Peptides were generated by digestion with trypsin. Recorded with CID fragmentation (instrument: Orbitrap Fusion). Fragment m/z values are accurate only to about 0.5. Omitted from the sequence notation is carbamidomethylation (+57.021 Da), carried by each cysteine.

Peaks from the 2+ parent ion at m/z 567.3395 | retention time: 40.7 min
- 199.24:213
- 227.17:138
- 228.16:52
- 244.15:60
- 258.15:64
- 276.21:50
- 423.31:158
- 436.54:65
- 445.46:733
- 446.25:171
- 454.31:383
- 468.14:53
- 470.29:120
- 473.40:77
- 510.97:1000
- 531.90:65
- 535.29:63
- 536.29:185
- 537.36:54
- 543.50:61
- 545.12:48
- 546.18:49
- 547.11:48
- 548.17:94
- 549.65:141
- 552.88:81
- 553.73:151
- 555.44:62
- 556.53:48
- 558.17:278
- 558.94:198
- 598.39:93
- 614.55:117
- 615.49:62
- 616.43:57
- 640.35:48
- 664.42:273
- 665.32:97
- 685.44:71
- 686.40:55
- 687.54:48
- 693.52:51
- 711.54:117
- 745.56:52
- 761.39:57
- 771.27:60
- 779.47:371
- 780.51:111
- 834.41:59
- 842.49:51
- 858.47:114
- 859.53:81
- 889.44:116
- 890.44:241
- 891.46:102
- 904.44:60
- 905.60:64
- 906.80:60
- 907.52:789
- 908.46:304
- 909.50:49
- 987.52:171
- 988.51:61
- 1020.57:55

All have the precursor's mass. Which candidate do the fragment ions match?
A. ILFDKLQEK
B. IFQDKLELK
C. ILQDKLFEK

The answer is ILQDKLFEK, option C. Totals of matched b and y ions: 8 for A, 4 for B and 15 for C.

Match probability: 99%
Peaks accounted for: 199.24 -> a2 | 227.17 -> b2 | 258.15 -> y2-18 | 276.21 -> y2 | 423.31 -> y3 | 445.46 -> y7-18^2 | 454.31 -> y7^2 | 470.29 -> b4 | 510.97 -> y8^2 | 536.29 -> y4 | 537.36 -> y4+i | 558.17 -> parent-18^2 | 598.39 -> b5 | 664.42 -> y5 | 665.32 -> y5+i | 693.52 -> b6-18 | 711.54 -> b6 | 761.39 -> y6-18 | 779.47 -> y6 | 780.51 -> y6+i | 858.47 -> b7 | 859.53 -> b7+i | 889.44 -> y7-18 | 890.44 -> y7-17 | 891.46 -> y7-17+i | 907.52 -> y7 | 908.46 -> y7+i | 987.52 -> b8 | 988.51 -> b8+i | 1020.57 -> y8